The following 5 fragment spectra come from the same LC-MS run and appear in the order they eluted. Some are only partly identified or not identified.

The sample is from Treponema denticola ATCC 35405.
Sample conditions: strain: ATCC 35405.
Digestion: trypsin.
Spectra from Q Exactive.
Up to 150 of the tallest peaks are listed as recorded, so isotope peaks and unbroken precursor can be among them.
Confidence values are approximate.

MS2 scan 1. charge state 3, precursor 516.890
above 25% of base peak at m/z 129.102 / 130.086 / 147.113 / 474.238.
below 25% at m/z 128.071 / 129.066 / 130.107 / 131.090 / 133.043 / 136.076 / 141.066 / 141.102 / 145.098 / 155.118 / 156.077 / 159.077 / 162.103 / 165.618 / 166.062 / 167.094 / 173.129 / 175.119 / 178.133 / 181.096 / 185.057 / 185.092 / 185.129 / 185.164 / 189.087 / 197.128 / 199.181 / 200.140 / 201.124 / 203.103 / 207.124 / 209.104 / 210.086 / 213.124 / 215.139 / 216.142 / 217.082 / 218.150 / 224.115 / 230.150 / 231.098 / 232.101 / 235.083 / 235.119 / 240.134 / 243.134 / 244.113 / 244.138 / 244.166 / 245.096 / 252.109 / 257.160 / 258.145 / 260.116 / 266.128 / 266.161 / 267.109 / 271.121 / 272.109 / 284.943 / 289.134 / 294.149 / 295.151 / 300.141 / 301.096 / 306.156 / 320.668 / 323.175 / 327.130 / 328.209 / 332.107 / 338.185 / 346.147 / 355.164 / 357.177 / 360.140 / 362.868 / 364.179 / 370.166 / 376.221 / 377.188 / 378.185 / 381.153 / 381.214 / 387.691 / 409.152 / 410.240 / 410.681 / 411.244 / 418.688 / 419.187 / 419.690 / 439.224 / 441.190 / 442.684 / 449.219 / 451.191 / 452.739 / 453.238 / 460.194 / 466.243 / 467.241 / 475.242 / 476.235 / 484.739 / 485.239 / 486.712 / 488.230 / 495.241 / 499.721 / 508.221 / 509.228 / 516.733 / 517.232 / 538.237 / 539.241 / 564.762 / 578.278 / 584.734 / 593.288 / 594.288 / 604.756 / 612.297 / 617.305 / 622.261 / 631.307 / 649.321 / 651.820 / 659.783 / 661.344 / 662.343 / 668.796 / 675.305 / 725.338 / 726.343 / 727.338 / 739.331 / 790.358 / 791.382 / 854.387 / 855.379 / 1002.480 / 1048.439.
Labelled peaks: none
Suggested sequence: none found
Neutral mass: 1547.648 Da

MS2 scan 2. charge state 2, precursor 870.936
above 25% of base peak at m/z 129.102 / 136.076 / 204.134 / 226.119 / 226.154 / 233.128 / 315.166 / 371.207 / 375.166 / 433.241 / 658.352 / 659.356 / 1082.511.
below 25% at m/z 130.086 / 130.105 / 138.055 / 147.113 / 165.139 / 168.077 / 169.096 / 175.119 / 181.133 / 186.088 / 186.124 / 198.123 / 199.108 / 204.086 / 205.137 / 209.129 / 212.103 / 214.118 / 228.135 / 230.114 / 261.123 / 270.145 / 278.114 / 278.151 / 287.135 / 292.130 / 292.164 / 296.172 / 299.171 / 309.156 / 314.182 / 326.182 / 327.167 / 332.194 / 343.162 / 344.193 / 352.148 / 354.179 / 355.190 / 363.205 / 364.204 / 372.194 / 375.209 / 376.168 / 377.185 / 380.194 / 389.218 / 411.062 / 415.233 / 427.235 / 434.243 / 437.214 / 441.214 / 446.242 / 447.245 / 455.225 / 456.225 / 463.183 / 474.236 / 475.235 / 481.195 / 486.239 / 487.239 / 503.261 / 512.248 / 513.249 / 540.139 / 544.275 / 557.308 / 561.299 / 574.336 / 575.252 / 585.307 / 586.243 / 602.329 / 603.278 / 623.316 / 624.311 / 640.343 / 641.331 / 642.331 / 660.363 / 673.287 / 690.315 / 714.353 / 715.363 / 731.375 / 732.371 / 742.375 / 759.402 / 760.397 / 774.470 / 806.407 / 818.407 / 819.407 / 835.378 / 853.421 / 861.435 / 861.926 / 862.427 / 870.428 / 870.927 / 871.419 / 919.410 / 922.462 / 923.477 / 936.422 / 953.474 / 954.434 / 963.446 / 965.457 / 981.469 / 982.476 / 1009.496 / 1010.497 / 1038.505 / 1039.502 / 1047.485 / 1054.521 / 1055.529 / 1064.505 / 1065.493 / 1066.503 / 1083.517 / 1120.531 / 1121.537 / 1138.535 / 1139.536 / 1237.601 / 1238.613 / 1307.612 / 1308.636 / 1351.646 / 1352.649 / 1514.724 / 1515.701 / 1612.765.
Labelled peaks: none
Suggested sequence: none found
Neutral mass: 1739.857 Da

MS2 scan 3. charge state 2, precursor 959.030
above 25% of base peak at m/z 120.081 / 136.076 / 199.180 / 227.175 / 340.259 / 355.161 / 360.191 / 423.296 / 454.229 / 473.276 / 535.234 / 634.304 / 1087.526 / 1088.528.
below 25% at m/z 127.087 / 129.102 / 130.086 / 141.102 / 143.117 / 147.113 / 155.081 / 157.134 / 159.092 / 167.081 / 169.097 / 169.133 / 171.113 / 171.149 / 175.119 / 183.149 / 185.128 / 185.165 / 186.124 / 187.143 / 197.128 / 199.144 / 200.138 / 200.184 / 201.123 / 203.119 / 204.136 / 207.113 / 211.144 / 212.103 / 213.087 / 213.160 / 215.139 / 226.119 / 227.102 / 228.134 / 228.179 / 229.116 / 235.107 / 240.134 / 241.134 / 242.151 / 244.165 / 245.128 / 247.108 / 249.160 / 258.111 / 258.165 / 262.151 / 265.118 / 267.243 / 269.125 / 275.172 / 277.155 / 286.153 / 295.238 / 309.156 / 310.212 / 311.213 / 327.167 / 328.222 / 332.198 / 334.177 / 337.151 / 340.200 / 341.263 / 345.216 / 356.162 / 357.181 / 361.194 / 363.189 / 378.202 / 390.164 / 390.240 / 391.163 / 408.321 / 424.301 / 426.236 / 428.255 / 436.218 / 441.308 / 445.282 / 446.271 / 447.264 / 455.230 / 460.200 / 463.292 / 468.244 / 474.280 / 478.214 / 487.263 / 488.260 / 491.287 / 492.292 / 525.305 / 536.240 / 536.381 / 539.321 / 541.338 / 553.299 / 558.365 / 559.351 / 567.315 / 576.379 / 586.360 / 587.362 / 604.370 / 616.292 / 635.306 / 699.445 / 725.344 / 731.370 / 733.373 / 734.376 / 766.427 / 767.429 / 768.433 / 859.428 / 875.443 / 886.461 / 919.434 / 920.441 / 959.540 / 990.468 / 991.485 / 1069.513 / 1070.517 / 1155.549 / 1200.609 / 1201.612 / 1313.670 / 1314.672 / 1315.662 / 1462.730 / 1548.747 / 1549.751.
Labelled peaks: none
Suggested sequence: unassigned
Neutral mass: 1916.045 Da

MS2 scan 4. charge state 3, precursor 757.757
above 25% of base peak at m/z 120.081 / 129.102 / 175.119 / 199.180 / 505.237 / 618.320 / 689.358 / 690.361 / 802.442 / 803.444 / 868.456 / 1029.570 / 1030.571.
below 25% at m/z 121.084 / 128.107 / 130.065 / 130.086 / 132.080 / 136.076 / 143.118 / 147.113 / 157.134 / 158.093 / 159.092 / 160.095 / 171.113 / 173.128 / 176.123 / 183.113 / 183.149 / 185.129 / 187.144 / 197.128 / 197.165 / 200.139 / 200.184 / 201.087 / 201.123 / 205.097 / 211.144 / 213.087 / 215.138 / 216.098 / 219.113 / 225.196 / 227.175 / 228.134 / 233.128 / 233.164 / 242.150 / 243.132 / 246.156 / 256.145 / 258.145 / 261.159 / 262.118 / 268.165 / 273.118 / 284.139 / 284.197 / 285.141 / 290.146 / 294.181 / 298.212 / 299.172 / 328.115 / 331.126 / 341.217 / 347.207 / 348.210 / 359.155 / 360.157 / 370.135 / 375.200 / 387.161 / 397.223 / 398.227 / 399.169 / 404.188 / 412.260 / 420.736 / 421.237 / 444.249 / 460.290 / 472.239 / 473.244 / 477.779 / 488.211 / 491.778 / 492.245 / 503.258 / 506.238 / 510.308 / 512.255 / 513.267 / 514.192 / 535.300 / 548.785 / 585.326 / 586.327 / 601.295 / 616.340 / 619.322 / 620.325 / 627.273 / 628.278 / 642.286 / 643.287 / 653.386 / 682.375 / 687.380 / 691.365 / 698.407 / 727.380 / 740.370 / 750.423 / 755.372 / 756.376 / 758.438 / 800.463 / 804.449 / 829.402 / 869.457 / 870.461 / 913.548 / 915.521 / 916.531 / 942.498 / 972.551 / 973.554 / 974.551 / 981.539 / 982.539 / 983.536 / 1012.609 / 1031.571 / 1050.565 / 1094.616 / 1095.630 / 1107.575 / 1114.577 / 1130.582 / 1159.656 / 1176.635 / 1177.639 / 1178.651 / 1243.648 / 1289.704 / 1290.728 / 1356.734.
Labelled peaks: none
Suggested sequence: none found
Neutral mass: 2270.249 Da
Seems to contain ions of: NSVEKEAALTAFVLIALQEAR, charge 3, m/z 758.42; its peaks: 175.119 = y1, 246.156 = y2, 375.200 = y3, 503.258 = y4, 616.340 = y5, 687.380 = y6, 800.463 = y7, 829.402 = b8, 913.548 = y8, 1012.609 = y9, 1114.577 = b11

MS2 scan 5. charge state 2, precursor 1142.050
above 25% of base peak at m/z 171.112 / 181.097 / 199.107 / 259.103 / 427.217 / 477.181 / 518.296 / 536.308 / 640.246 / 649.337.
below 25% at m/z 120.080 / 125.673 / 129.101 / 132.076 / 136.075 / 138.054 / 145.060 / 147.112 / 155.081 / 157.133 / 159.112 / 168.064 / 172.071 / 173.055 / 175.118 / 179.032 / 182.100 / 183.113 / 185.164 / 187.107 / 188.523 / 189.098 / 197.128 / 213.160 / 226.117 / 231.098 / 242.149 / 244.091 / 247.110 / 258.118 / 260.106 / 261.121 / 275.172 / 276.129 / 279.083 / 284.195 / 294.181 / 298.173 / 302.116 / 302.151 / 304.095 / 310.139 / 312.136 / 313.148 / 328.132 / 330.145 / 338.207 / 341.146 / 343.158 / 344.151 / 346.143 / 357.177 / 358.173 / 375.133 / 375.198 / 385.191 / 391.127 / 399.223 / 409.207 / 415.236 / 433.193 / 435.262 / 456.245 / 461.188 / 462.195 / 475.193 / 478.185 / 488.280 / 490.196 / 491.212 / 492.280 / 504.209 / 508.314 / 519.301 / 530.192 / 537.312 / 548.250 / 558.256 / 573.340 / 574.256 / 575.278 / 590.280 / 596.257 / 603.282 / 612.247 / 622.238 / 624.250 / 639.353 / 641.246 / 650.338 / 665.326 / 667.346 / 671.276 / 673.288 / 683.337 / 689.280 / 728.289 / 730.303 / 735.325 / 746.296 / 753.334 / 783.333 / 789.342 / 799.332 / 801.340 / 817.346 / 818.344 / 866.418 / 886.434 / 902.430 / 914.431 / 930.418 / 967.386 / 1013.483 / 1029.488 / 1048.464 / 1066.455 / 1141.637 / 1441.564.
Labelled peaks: none
Suggested sequence: none found
Neutral mass: 2282.085 Da